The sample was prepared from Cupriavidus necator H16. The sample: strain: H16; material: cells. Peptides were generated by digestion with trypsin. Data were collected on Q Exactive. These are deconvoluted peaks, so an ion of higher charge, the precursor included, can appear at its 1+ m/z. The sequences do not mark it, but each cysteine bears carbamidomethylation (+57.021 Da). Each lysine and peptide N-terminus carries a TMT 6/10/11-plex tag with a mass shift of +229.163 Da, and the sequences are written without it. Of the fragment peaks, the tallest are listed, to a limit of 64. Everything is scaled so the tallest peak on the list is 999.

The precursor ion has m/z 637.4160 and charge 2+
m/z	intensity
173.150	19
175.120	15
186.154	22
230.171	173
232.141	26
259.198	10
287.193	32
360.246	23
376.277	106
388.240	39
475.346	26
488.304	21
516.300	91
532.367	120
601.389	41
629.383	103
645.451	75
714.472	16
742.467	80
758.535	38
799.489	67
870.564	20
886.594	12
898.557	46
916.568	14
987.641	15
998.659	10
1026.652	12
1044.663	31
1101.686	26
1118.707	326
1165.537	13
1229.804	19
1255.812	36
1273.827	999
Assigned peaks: 1273.83 (precursor), 230.17 (tag ion), 532.37 (y(3)), 376.28 (y(1)), 629.38 (b(4)), 516.30 (b(3)), 742.47 (b(5)), 645.45 (y(4)), 799.49 (b(6)), 898.56 (b(7)), 601.39 (a(4)), 388.24 (b(2)), 758.54 (y(5)), 287.19 (b(1)), 475.35 (y(2)), 360.25 (a(2)), 488.30 (a(3)), 870.56 (a(7)), 714.47 (a(5)), 987.64 (y(7)), 886.59 (y(6)), 259.20 (a(1))
Candidate sequences: {"GTQLLGVK": "confident, 99%"}
Modified residues: only the fixed ones | Formula: C52[13C]8H106N12[15N]2O15 | Theoretical neutral mass: 1272.8171 Da | Backbone bonds with an ion: 7 of 7 | Protein match: Aconitate hydratase (acnA, Q0K8F1) | Location: 792-799 | Neutral mass: 1272.817 Da | Order not fixed by the main ion series: none